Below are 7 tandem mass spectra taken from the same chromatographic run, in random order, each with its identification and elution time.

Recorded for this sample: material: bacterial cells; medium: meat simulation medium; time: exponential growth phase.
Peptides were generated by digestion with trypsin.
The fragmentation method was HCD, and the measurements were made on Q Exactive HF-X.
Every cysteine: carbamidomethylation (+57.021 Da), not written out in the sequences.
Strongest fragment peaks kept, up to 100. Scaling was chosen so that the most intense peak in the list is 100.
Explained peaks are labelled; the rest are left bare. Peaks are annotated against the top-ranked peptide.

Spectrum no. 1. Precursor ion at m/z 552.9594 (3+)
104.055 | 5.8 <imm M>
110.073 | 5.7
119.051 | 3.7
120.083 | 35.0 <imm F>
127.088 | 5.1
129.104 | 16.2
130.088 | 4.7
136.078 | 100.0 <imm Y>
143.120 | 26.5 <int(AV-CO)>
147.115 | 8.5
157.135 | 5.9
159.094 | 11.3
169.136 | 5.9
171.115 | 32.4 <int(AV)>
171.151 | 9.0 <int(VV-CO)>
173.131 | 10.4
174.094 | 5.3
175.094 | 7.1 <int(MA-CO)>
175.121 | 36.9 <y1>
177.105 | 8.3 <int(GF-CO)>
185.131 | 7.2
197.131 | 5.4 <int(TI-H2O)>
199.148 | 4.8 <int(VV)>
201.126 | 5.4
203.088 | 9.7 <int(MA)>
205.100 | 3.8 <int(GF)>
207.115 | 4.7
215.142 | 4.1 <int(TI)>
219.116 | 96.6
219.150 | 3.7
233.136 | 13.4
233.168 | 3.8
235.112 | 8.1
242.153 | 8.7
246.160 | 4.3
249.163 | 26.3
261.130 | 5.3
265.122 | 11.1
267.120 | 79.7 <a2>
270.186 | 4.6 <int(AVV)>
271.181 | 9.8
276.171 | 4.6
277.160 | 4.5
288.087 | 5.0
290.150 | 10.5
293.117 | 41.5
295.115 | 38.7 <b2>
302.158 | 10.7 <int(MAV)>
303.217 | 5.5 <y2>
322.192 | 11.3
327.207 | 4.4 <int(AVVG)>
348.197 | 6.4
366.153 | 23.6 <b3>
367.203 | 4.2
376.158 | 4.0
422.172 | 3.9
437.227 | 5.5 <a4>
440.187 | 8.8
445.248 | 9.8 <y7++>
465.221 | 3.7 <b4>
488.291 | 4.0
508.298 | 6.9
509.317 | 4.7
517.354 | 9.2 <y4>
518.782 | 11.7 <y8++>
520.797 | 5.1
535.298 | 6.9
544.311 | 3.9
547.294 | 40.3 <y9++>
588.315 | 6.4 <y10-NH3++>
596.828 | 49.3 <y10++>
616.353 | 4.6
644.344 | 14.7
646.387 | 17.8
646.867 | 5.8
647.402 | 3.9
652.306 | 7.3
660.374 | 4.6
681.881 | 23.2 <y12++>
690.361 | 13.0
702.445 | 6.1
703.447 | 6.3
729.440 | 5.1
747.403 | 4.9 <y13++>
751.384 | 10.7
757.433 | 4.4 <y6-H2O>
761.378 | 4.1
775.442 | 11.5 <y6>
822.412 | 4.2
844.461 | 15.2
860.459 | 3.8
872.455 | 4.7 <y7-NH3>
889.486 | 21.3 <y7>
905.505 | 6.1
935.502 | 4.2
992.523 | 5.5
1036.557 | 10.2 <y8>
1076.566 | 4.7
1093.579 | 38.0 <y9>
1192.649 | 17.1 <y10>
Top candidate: YMAVVGFNEETIKR
Certainty: 0.99
Retention time: 45.1 min

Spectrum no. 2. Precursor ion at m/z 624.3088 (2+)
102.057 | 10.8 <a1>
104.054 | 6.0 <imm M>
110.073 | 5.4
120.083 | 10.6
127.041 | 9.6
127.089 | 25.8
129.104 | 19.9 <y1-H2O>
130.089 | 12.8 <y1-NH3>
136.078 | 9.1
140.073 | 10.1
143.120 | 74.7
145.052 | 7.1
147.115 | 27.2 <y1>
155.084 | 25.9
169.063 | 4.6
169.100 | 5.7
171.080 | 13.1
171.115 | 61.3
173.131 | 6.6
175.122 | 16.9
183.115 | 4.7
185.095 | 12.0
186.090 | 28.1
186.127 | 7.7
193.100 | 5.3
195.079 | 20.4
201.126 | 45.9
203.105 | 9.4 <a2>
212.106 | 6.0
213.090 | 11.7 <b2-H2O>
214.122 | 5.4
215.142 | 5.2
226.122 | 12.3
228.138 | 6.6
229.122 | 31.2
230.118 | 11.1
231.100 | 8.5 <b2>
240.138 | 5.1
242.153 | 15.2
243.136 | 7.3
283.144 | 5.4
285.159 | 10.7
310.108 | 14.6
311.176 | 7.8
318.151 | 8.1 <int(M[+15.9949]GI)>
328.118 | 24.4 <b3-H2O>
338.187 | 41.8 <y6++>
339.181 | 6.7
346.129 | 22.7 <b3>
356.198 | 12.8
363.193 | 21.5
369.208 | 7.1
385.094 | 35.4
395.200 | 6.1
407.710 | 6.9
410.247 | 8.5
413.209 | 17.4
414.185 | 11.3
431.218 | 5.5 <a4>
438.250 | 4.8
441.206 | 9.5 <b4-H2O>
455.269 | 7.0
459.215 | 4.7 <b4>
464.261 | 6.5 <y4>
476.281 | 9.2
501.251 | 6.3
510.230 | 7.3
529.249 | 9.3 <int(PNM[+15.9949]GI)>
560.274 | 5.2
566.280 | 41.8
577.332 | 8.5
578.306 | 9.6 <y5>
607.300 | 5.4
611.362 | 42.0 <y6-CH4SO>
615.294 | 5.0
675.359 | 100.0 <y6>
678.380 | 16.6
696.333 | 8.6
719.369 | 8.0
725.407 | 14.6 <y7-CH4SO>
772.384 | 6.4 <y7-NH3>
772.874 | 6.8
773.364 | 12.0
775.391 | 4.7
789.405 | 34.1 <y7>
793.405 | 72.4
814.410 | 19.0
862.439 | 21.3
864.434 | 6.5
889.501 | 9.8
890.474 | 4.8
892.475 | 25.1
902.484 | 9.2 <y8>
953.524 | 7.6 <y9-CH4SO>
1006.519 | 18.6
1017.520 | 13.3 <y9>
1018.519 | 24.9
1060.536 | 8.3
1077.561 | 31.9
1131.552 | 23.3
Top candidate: ETDLNPNM[+15.9949]GIK
Certainty: 0.99
Probably mixed in: AVANVNTTISEK (2+, m/z 623.85): b2 171.115, b3 242.153, b4 356.198, y3 363.193, b5 455.269, y4 476.281, y5 577.332, y6 678.380
Retention time: 32.9 min

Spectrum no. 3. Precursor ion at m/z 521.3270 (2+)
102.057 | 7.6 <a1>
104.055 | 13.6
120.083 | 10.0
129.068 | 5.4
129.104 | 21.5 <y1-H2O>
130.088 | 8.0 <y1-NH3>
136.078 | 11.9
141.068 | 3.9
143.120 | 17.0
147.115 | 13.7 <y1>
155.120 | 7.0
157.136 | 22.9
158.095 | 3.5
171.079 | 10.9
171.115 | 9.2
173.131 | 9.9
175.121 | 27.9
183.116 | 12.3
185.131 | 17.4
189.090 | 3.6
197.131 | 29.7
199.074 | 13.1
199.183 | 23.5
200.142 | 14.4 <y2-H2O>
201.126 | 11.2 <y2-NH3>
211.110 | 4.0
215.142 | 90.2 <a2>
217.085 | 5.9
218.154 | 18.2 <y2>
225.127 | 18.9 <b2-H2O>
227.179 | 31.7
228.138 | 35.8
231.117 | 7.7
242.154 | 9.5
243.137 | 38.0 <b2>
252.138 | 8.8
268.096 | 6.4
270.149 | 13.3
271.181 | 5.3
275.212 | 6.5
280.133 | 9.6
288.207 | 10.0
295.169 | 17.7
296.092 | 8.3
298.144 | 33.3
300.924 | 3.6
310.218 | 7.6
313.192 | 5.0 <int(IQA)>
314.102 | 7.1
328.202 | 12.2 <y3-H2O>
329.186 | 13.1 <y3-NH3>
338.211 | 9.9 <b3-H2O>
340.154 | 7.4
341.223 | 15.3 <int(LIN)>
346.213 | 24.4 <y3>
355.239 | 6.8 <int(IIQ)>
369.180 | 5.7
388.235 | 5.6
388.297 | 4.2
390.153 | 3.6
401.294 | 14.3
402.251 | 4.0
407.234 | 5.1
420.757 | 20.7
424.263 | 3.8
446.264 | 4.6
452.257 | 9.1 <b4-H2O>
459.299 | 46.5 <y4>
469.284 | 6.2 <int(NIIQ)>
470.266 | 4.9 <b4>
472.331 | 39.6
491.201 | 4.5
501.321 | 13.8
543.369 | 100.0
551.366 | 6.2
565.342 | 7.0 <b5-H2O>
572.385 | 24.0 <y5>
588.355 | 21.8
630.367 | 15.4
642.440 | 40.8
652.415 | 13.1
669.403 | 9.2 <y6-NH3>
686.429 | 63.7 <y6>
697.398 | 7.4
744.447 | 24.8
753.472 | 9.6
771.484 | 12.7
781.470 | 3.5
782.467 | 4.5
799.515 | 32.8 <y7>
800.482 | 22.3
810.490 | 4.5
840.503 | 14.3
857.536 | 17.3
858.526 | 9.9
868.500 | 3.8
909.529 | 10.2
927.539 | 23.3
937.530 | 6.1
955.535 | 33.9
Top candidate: ELINIIQAK
Certainty: 0.99
Retention time: 49.9 min

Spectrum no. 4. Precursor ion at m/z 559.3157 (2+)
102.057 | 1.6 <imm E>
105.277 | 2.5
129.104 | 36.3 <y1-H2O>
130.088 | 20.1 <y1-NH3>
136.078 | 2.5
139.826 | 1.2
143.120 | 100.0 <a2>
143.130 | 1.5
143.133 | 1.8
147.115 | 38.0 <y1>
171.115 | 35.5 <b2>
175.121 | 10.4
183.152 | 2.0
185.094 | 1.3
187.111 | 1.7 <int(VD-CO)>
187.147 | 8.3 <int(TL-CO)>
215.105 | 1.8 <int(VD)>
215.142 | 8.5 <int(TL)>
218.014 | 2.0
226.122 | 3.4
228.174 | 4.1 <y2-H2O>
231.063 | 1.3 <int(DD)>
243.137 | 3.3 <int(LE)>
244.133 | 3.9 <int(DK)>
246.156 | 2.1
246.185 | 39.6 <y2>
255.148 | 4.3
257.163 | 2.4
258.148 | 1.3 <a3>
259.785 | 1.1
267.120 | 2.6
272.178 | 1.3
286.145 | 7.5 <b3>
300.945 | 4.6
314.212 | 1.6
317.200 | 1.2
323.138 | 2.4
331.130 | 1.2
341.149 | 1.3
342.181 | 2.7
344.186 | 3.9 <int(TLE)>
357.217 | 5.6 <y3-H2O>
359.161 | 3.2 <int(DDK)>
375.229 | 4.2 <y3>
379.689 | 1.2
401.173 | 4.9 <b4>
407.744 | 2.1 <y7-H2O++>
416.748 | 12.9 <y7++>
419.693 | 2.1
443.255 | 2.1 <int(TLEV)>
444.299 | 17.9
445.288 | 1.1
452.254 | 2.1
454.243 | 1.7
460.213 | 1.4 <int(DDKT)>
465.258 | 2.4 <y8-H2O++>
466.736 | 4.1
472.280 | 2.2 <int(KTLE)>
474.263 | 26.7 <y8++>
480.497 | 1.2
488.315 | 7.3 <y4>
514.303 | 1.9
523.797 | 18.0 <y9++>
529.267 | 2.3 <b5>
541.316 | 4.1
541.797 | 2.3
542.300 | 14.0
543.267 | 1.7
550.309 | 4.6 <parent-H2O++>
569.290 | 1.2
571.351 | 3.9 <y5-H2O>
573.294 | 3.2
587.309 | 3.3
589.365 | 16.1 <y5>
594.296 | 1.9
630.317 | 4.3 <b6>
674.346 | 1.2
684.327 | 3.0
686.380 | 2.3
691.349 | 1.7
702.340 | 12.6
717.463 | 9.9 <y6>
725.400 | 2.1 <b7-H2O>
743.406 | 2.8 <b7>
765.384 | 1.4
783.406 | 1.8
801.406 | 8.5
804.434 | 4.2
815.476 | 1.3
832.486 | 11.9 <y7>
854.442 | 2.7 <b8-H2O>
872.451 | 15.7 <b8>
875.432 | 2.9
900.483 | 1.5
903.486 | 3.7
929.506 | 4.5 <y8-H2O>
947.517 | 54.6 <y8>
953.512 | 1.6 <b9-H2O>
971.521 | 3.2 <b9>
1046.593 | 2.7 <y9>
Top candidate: AVDDKTLEVK
Certainty: 0.99
Retention time: 30.8 min

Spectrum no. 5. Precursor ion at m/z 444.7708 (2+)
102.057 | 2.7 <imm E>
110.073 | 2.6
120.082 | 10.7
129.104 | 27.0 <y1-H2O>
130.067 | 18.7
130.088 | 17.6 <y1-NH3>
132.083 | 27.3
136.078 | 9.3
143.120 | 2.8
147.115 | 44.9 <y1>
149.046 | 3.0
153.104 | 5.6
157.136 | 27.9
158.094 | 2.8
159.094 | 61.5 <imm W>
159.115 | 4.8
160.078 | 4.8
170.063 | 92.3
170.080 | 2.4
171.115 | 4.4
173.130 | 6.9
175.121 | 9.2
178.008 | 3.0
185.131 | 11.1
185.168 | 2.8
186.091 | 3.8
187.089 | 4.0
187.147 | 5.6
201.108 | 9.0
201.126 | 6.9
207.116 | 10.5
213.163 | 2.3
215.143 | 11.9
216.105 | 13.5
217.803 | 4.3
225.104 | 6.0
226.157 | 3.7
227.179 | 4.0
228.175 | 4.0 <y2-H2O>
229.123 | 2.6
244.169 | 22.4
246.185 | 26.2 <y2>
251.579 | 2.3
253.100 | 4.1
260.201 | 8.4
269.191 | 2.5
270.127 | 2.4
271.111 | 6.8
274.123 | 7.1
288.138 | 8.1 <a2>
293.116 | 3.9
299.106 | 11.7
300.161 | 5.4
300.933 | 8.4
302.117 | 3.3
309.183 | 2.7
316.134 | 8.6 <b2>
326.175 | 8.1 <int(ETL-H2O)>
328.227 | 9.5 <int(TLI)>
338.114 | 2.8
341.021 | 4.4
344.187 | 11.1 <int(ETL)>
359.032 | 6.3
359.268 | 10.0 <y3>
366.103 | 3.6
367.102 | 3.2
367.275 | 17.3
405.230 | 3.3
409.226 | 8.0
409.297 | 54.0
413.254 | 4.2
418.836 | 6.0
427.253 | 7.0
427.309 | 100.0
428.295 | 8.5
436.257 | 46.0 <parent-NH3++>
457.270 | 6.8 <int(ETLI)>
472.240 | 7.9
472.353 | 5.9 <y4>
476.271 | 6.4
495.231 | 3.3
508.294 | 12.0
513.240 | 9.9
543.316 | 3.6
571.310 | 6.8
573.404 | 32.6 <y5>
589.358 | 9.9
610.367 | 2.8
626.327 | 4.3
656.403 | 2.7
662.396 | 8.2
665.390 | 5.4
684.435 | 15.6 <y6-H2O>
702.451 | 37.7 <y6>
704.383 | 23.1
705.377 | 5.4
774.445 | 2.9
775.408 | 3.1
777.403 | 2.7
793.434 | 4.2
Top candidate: WETLIVK
Certainty: 0.99
Retention time: 47.0 min

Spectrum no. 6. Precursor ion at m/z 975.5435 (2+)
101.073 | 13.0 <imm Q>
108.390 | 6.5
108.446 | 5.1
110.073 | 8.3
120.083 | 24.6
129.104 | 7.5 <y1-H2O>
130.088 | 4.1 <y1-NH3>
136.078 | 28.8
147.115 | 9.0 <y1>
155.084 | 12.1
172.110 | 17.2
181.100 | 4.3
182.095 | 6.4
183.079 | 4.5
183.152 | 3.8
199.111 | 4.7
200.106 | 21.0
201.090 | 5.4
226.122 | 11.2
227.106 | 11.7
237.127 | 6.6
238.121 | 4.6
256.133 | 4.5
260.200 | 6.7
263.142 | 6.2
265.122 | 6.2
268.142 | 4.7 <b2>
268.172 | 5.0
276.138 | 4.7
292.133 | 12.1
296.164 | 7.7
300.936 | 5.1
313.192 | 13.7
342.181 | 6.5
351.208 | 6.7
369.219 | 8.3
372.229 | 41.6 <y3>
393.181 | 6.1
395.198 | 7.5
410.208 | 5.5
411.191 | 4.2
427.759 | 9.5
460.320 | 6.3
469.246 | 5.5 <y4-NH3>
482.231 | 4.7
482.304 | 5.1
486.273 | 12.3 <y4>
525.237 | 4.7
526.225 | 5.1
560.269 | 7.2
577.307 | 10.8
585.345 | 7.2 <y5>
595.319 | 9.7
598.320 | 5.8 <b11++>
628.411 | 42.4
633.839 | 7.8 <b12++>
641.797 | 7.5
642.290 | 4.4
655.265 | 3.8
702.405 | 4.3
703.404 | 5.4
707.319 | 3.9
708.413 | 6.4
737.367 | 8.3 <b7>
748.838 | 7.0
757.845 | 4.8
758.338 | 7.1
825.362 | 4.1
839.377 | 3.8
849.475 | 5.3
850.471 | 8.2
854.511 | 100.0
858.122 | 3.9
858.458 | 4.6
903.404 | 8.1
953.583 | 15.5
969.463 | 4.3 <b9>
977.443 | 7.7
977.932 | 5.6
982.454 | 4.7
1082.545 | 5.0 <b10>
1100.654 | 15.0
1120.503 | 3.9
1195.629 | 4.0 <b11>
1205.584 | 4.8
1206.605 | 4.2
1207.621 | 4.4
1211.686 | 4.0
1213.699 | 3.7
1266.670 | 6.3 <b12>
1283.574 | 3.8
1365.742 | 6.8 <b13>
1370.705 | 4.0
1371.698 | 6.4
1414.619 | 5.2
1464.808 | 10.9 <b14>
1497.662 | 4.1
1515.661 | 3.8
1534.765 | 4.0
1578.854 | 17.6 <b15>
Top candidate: [-17.0265]-QRPGLSDTMILAVVNPQK
Certainty: 0.99
Probably mixed in: QAIDDESLQHYMTYQFVPEPASIIK (3+, m/z 975.16): b2 200.106, y2 260.200, b3 313.192, y4 460.320, y6 628.411, y8 854.511, y9 953.583, y10 1100.654
Retention time: 58.6 min

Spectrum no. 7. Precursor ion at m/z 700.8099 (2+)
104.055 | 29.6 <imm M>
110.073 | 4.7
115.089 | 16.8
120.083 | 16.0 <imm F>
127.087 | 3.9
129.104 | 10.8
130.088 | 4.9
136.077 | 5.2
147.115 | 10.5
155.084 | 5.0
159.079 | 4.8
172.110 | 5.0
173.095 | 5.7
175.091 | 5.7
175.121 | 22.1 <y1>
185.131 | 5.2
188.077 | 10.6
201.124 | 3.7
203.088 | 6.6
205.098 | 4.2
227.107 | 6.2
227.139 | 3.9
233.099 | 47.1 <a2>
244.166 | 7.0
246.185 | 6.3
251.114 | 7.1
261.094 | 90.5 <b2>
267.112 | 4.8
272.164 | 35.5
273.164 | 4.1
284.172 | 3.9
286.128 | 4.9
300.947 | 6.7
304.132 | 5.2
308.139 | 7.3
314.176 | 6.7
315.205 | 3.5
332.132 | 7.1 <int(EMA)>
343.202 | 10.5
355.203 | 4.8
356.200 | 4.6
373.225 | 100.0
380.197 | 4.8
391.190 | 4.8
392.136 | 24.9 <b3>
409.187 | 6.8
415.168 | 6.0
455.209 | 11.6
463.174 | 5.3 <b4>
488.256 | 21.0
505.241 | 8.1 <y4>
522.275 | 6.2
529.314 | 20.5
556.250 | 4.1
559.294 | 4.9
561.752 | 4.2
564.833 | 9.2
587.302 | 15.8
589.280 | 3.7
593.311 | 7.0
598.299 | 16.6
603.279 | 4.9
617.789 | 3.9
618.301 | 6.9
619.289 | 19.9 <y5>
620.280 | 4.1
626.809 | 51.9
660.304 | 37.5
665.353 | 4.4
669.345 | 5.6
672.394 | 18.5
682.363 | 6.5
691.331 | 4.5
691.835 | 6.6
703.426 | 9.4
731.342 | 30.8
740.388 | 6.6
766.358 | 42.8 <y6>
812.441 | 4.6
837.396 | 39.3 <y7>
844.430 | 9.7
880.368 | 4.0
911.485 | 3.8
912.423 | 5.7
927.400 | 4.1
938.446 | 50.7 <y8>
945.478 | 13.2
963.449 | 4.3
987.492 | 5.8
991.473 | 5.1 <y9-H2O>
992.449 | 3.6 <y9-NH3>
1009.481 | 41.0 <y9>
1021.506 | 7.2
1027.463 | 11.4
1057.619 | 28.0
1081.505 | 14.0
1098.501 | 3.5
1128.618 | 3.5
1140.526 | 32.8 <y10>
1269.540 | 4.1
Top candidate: MEMATAFNNSER
Certainty: 0.99
Probably mixed in: TGLAPEKPNVFVK (2+, m/z 700.41): y1 147.115, b2 159.079, y2 246.185, b3 272.164, b4 343.202, y6 703.426, y9 1057.619
Retention time: 40.3 min